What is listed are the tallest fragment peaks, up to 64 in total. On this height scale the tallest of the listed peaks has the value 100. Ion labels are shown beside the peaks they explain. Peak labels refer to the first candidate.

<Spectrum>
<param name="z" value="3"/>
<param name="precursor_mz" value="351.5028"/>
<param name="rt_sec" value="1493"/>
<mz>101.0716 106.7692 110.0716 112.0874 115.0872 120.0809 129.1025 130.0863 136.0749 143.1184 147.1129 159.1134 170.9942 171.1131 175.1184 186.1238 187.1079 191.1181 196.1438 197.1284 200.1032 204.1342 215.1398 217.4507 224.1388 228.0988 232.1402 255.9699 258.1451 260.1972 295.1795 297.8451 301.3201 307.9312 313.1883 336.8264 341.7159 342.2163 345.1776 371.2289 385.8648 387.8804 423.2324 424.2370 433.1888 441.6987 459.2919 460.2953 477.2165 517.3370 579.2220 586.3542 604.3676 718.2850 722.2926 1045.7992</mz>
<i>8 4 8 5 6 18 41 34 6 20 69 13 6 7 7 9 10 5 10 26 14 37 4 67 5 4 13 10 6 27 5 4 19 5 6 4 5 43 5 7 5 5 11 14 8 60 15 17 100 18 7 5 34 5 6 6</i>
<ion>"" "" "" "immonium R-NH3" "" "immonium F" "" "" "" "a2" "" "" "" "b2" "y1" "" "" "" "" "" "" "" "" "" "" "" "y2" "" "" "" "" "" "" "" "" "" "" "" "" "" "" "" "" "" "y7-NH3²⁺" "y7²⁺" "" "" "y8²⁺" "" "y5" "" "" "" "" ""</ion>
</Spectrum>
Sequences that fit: {"VAFRDCEGR": "98%"}
Chemical formula: C43H69N15O14S
Calculated monoisotopic mass: 1051.4869 Da
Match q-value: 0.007
Protein's organism: Mus musculus
Order taken from the database: F3-R4, D5-E7

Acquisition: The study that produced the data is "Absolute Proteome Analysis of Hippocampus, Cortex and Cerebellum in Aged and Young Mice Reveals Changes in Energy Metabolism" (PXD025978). Material from Mus musculus was analysed. Recorded for this sample: strain: C57BL/10J; extract: SDS lysate, MED FASP LysC and trypsin digest. The proteins were cleaved with trypsin. Data were collected with HCD fragmentation on Q Exactive HF.